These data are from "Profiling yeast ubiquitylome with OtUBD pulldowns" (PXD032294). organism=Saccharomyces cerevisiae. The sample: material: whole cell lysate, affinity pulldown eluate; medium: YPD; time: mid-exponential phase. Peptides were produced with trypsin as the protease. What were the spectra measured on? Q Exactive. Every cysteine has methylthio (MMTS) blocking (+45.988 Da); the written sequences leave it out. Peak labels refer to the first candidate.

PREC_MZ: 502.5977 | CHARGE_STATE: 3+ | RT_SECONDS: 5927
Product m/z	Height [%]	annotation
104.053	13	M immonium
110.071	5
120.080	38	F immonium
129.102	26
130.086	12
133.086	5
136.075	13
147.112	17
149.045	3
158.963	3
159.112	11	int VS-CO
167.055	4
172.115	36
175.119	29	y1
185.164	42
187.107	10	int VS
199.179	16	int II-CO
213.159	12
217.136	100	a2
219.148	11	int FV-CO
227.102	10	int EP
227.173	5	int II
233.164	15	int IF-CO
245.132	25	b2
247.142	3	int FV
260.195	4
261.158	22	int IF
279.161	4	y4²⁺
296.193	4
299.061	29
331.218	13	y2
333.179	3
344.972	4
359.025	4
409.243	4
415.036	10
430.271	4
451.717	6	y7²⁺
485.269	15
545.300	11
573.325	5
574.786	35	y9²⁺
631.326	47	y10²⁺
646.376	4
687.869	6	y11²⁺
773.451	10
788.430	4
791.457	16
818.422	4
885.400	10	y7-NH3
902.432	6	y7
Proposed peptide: MIIFVSEEPERR, confident
PTMs: none; Monoisotopic mass: 1504.7708 Da; Mass error: +0.3 ppm; Share of listed intensity explained: 58%; Cleavages seen: 7 of 11; Source protein: Polyphosphatidylinositol phosphatase INP53 (INP53, Q12271); Protein positions: 1-12; Taxon: Saccharomyces cerevisiae; Order not fixed by the main ion series: F4-V5, S6-E8, P9-E10